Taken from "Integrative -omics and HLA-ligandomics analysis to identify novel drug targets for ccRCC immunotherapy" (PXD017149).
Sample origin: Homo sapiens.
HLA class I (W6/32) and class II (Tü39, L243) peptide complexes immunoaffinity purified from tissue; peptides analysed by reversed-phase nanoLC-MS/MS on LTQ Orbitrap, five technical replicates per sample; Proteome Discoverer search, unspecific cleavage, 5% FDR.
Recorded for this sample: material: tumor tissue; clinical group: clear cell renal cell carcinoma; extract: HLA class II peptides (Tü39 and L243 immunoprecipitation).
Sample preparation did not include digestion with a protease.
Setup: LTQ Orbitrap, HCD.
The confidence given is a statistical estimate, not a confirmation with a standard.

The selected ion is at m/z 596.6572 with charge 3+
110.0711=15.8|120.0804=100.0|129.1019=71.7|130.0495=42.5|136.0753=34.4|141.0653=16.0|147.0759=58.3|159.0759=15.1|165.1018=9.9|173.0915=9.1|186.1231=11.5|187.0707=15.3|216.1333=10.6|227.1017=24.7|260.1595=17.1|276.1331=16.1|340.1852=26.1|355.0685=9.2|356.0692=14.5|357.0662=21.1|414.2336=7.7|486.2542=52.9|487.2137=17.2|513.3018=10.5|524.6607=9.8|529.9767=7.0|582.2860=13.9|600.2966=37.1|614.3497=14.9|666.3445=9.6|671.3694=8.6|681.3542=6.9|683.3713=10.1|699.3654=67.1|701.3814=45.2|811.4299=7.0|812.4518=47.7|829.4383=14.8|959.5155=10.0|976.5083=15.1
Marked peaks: 120.0804 immonium F, 130.0495 y1-17, 147.0759 y1, 159.0759 a2, 186.1231 int(GK), 187.0707 b2, 216.1333 int(SK), 227.1017 int(PE), 260.1595 y2, 276.1331 int(FQ), 340.1852 int(PEI), 414.2336 int(DGKI), 486.2542 y4, 487.2137 b5, 582.2860 b6-18, 600.2966 b6, 614.3497 y5, 671.3694 a7, 681.3542 b7-18, 683.3713 y6-18, 699.3654 b7, 701.3814 y6, 811.4299 y7-18, 812.4518 b8, 829.4383 y7, 959.5155 b9, 976.5083 y8
Hits:
  ADDGKIVIFQSKPEIQ, probability 99%
Chemical formula: C80H130N20O26
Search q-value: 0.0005
Source protein: Transmembrane protein 59 (TMEM59, Q9BXS4)
Species: Homo sapiens
Neutral mass: 1786.950 Da
Order not fixed by the main ion series: A1-D2, D3-K5, P13-E14